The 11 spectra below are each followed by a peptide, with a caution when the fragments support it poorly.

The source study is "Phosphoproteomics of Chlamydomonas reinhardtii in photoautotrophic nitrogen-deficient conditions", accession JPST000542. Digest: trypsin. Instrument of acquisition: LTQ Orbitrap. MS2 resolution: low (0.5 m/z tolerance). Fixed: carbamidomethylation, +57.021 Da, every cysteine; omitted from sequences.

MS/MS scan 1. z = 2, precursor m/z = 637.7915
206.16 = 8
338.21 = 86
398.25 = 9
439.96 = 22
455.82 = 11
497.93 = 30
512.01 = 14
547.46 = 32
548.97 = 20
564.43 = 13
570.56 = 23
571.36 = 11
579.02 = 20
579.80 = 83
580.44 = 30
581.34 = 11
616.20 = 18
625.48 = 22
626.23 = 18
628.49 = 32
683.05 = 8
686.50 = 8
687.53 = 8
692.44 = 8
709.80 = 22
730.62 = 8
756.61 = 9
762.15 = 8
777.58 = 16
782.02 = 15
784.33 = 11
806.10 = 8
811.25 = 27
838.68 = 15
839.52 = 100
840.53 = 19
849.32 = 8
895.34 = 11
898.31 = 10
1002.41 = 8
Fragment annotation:
338.21 y2
497.93 y7(2+)
547.46 y8(2+)
580.44 y4
581.34 y4 13C
628.49 p-H2O(2+)
692.44 y5-NH3
838.68 y6
839.52 b7-H3PO4
840.53 b7-H3PO4 13C
Likeliest peptide: T[Phospho]VREEIEYR
Match probability: 0.99
Calculated monoisotopic mass: 1273.5704 Da
Explained intensity: 43%
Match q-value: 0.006

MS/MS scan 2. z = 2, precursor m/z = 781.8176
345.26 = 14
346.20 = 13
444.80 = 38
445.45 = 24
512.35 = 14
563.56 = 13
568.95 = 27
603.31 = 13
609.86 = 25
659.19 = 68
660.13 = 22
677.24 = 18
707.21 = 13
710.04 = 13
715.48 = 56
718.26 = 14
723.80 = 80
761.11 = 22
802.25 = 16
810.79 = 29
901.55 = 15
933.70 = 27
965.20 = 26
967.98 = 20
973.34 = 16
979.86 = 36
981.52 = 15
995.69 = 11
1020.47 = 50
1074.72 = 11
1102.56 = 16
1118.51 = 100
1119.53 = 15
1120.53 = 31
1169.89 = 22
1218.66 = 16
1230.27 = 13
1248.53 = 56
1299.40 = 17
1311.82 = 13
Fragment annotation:
345.26 y3-H3PO4
603.31 y5-H3PO4
659.19 b12-H3PO4(2+) or y11(2+)
715.48 y12-H2O(2+)
761.11 b7
802.25 y6
973.34 b9-H2O
1020.47 y9-H3PO4
1102.56 b10-H2O
1118.51 y9
1120.53 b10
1218.66 y11-H3PO4
1248.53 b11
Likeliest peptide: DMVVSTQTEEKS[Phospho]E
Match probability: 0.98
Calculated monoisotopic mass: 1561.6219 Da
Explained intensity: 45%
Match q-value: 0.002

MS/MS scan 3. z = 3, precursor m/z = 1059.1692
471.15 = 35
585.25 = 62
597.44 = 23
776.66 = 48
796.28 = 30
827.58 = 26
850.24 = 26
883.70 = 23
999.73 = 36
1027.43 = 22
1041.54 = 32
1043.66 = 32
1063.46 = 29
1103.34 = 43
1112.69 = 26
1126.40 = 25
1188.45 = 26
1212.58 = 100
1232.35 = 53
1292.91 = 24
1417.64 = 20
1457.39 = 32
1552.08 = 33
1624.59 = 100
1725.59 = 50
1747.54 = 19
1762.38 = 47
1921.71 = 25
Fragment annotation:
471.15 y4
585.25 y5
776.66 y14(2+)
827.58 y7
850.24 y15(2+)
1063.46 y20-H3PO4(2+)
1112.69 y20(2+)
1126.40 y10 or b13
1188.45 y22-H2O(2+)
1624.59 b17
1725.59 b18
1921.71 b20
Likeliest peptide: AYGSSGATSGLSSS[Phospho]LAFTPVQGIELENPQAR
Match probability: 0.25
Alternatives: AYGSSGATSGLS[Phospho]SSLAFTPVQGIELENPQAR (0.25); AYGSSGATSGLSS[Phospho]SLAFTPVQGIELENPQAR (0.25)

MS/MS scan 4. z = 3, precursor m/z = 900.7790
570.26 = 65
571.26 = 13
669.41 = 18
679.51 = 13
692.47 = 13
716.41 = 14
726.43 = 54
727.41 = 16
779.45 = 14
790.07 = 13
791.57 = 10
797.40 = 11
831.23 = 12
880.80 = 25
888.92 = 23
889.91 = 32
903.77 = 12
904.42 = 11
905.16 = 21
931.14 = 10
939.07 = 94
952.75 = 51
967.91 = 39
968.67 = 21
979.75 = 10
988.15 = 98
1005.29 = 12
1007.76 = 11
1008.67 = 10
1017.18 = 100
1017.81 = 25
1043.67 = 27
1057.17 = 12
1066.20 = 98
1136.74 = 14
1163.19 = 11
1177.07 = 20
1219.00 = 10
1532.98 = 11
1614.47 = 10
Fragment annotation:
570.26 y6
571.26 y6 13C
669.41 y7
716.41 y14(2+)
726.43 y8
727.41 y8 13C
779.45 y9-H2O
797.40 y9
831.23 y16(2+)
903.77 b17-H3PO4(2+)
939.07 b18-H3PO4(2+)
952.75 b17(2+)
967.91 b19-H3PO4(2+)
979.75 y19(2+)
988.15 b18(2+)
1007.76 b19-H2O(2+) or y20(2+)
1043.67 b11-H3PO4
1057.17 b20-H2O(2+)
1066.20 b20(2+)
1136.74 b23-H3PO4(2+)
Likeliest peptide: AGS[Phospho]FSRGSLPTQLS[Phospho]QILAGVPAAGVR
Match probability: 0.35
Alternatives: AGSFS[Phospho]RGSLPTQLS[Phospho]QILAGVPAAGVR (0.20); AGSFSRGS[Phospho]LPTQLS[Phospho]QILAGVPAAGVR (0.20)

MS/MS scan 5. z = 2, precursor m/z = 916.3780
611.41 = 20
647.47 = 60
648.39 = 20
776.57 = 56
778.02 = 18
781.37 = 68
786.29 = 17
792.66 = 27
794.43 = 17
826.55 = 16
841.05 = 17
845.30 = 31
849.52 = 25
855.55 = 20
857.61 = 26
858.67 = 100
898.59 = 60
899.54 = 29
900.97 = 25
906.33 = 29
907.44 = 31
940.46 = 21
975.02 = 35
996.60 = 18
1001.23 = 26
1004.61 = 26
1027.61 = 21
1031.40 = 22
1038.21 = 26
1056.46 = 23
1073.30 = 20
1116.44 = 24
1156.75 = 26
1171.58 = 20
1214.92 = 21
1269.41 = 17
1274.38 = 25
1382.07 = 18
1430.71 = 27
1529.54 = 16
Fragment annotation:
647.47 y5
648.39 y5 13C
776.57 y6
907.44 p-H2O(2+)
1004.61 y8
1056.46 b10
1171.58 y9
1430.71 y12
Likeliest peptide: ANDTSATS[Phospho]IDEWTGQR
Match probability: 0.80

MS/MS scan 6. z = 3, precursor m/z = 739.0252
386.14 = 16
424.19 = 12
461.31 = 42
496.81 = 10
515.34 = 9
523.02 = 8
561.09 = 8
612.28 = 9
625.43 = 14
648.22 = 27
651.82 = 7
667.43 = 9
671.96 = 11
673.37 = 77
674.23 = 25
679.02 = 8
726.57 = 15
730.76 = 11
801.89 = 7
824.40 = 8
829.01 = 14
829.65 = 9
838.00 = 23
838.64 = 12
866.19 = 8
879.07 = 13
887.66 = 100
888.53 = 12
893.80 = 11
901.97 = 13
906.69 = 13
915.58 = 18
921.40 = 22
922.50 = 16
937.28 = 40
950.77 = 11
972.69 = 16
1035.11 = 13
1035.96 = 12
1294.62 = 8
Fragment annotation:
386.14 y4
424.19 b5-H2O
461.31 y9(2+)
496.81 y10(2+)
515.34 y5
561.09 y11(2+)
612.28 b12(2+)
648.22 b13(2+)
651.82 y13-H2O(2+)
801.89 b17-H3PO4(2+)
824.40 y8
829.01 y16-H2O(2+)
838.00 y16(2+)
887.66 y17(2+)
906.69 b18-H2O(2+)
915.58 b18(2+)
921.40 y9
922.50 y9 13C
937.28 y18(2+)
950.77 b20-H3PO4(2+)
972.69 y19(2+)
1294.62 b13
Likeliest peptide: EAAAVVEKPEAQAPAS[Phospho]AEPAAK
Match probability: 0.99
Calculated monoisotopic mass: 2214.0569 Da
Explained intensity: 61%
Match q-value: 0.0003

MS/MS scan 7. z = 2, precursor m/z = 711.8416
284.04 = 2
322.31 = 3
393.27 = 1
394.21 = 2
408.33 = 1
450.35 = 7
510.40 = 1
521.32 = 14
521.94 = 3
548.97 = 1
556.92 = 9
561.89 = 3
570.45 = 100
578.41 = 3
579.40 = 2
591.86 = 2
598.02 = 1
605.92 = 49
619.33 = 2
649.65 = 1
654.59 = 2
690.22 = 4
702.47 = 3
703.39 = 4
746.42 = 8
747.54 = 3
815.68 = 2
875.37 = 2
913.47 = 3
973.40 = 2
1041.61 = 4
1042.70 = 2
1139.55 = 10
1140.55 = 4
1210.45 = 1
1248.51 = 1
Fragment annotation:
322.31 y2
393.27 y3
450.35 y4
510.40 b5
521.32 y10-H3PO4(2+)
556.92 y11-H3PO4(2+)
570.45 y10(2+)
578.41 y5
579.40 b6-H3PO4
605.92 y11(2+)
913.47 y8
973.40 b9
1041.61 y10-H3PO4
1042.70 y10-H3PO4 13C
1139.55 y10
1140.55 y10 13C
Likeliest peptide: LVAPES[Phospho]PAQGAFR
Match probability: 0.99
Calculated monoisotopic mass: 1421.6704 Da
Explained intensity: 82%
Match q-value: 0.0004

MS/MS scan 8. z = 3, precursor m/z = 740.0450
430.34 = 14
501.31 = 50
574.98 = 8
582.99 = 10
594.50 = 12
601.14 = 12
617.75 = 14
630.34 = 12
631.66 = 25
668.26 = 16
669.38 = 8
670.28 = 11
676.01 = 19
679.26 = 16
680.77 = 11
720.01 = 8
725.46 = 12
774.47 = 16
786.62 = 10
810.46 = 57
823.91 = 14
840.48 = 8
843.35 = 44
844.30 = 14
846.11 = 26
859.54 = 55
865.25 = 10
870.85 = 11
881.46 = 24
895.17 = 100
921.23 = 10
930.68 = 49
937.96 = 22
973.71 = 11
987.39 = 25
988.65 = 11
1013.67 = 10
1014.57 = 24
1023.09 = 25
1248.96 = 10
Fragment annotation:
430.34 y4
501.31 y5
582.99 b12-H3PO4(2+)
594.50 b11-H2O(2+)
725.46 b15-H3PO4(2+)
774.47 b15(2+)
786.62 y8
810.46 b17-H3PO4(2+)
823.91 b16(2+)
843.35 y9
844.30 y9 13C
846.11 b18-H3PO4(2+)
859.54 b17(2+)
881.46 b19-H3PO4(2+)
895.17 b18(2+)
930.68 b19(2+)
937.96 b20-H3PO4(2+)
973.71 b21-H3PO4(2+)
987.39 b9-H2O or b20(2+)
1013.67 y11 or b21-H2O(2+)
Likeliest peptide: AAS[Phospho]RPDLITEAGLGDVAAALAR
Match probability: 0.90
Alternatives: AASRPDLIT[Phospho]EAGLGDVAAALAR (0.10)
Calculated monoisotopic mass: 2217.1155 Da
Explained intensity: 68%

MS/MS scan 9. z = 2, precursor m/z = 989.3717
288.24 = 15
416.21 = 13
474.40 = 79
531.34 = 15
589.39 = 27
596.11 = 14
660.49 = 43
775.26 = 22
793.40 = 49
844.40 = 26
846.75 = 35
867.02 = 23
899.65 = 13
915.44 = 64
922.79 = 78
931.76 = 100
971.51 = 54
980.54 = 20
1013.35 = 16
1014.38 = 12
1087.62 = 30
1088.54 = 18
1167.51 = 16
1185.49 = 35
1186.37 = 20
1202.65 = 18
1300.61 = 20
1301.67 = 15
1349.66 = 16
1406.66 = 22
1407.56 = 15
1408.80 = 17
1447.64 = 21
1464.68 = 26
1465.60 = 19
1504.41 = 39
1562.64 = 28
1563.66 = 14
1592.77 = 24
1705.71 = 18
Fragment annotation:
288.24 y2
416.21 b5
474.40 y4
531.34 b6
589.39 y5
660.49 y6
775.26 b8-H2O or y7
793.40 b8
844.40 y8-H3PO4
846.75 y17-H3PO4(2+)
867.02 y16(2+)
915.44 y9-H3PO4
980.54 p-H2O(2+)
1013.35 y9
1014.38 y9 13C
1087.62 y11-H3PO4
1088.54 y11-H3PO4 13C
1167.51 y11-H2O
1185.49 y11
1186.37 y11 13C
1202.65 y12-H3PO4
1300.61 y12
1301.67 y12 13C
1349.66 y13-H3PO4
1406.66 b15-H3PO4
1407.56 b15-H3PO4 13C
1447.64 y13
1464.68 y14-H3PO4
1465.60 y14-H3PO4 13C
1504.41 b15
1562.64 y14
1592.77 b17-H3PO4
1705.71 b18-H3PO4
Likeliest peptide: TSGAVDM[Oxidation]DGDAS[Phospho]DADGELR
Match probability: 0.99
Calculated monoisotopic mass: 1976.7307 Da
Explained intensity: 75%
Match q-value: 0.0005

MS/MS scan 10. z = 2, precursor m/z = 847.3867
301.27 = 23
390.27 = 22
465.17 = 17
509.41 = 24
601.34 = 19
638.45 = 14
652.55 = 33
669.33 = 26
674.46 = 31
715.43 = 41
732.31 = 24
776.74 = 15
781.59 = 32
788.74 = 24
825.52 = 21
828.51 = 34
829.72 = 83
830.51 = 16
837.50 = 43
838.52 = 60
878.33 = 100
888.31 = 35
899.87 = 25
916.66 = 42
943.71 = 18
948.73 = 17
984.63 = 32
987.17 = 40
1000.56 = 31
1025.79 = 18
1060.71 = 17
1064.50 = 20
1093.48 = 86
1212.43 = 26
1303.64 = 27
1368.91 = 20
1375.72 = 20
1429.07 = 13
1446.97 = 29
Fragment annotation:
301.27 y3-H2O
601.34 b6
715.43 b7
781.59 y7
838.52 p-H2O(2+)
878.33 y8
984.63 b10
1093.48 y10
1375.72 b13
1446.97 b14
Likeliest peptide: AAEETVNTPAT[Phospho]PLATQ
Match probability: 0.80
Alternatives: AAEETVNT[Phospho]PATPLATQ (0.05)

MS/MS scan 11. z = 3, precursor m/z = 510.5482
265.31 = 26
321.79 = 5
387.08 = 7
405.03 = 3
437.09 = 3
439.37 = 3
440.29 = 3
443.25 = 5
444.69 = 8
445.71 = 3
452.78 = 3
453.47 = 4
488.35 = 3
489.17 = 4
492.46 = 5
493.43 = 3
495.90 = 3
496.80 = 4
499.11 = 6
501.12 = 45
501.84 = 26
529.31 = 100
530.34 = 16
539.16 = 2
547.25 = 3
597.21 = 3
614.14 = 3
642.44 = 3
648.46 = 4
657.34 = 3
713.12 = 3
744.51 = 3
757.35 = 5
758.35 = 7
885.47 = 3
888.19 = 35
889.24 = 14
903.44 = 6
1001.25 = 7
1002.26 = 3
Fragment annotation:
265.31 y4(2+)
387.08 b7(2+)
405.03 b4-H3PO4
443.25 y7(2+)
444.69 b8(2+)
501.12 b9(2+)
529.31 y4
530.34 y4 13C
547.25 b6-H3PO4
642.44 y5
757.35 y6
885.47 y7
888.19 b8
889.24 b8 13C
903.44 b9-H3PO4
1001.25 b9
1002.26 b9 13C
Likeliest peptide: S[Phospho]TSM[Oxidation]AAQDLPEQR
Match probability: 0.55
Alternatives: STS[Phospho]M[Oxidation]AAQDLPEQR (0.20); ST[Phospho]SM[Oxidation]AAQDLPEQR (0.15)